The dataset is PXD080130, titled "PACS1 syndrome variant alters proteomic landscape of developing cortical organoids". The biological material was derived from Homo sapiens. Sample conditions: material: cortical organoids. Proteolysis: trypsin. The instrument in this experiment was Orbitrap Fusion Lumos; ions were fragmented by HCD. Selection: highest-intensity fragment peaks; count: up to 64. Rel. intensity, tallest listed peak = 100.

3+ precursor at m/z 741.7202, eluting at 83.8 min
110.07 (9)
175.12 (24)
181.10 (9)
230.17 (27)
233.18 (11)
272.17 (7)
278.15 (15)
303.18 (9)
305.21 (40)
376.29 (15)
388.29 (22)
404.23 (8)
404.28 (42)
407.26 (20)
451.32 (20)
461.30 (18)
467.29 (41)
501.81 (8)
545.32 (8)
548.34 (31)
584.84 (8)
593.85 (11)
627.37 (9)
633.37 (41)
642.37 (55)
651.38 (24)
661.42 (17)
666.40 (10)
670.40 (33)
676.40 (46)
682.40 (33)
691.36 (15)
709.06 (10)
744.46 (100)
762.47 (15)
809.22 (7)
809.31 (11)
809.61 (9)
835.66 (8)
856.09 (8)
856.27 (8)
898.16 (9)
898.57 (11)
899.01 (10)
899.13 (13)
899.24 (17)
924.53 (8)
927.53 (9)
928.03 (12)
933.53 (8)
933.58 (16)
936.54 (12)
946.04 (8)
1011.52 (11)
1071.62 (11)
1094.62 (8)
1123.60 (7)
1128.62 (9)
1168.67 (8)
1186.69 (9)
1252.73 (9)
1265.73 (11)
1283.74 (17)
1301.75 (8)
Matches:
#1 [TMTpro]-VGSLT[Phospho]PPSS[Phospho]PK[TMTpro]TQR [probable]
Modified residues: a TMTpro tag on the N-terminus, phosphorylation on T5, phosphorylation on S9 and a TMTpro tag on K11 | Formula: C78[13C]14H159N21[15N]4O33P2 | Share of listed intensity explained: 45% | Protein match: AP2-associated protein kinase 1 (AAK1, Q2M2I8) | Location: 616-629 | Protein's organism: Homo sapiens | Neutral mass: 2222.139 Da | Order not fixed by the main ion series: P6-S9, P10-K11
Peak labels: y1 at 175.12, y2 at 303.18, intact tag at 305.21, a1 at 376.29, y3 at 404.23, b1 at 404.28, b2 at 461.30, y5++ at 467.29, y6-H3PO4++ at 501.81, y7-H3PO4++ at 545.32, b3 at 548.34, y8-H3PO4++ at 593.85, y9-H3PO4++ at 642.37, b4 at 661.42, y9++ at 691.36, prec-H3PO4+++ at 709.06, b5-H3PO4 at 744.46, y5 at 933.58, y8-H3PO4 at 1186.69, y9-H3PO4 at 1283.74